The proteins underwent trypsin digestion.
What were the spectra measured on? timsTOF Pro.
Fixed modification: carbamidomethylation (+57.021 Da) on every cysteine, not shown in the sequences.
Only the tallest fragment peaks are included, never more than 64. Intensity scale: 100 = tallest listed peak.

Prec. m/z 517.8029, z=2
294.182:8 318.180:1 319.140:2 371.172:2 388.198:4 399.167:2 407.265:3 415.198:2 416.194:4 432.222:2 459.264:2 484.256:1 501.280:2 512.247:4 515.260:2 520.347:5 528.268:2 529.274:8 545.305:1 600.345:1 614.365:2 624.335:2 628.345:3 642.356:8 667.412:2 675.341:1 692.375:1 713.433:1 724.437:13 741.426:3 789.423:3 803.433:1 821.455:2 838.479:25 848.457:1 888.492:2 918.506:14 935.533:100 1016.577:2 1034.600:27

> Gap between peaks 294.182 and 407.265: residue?
The gap is 113.083, which matches leucine or isoleucine (L/I), residue mass 113.084.

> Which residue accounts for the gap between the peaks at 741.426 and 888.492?
The gap comes to 147.066. The residue that fits is phenylalanine (F), residue mass 147.068.

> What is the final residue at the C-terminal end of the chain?
Lysine, symbol K.

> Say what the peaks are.
294.18 (y2 +FK) | 407.27 (y3 +I) | 520.35 (y4 +L) | 667.41 (y5 +F) | 724.44 (y6 +G) | 838.48 (y7 +N) | 935.53 (y8 +P) | 515.26 (b5) | 628.35 (b6 +L) | 741.43 (b7 +I) | 888.49 (b8 +F) | 821.46 (y7-NH3) | 918.51 (y8-NH3) | 600.35 (a6) | 713.43 (a7) | 1034.60 (parent) | 318.18 (GFL internal) | 319.14 (NGF internal) | 416.19 (PNGF internal) | 432.22 (NGFL internal) | 529.27 (PNGFL internal) | 642.36 (PNGFLI internal)

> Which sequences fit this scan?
{"VPNGFLIFK": "99%"}

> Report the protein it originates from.
enoyl-[acyl-carrier-protein] reductase (Amuc_1190, B2URD0), residues 252 to 260.

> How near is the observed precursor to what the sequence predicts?
From the calculated m/z, 517.8053, an error of -4.6 ppm follows.

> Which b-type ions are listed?
b5, b6, b7 and b8.

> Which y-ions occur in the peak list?
y2, y3, y4, y5, y6, y7 and y8.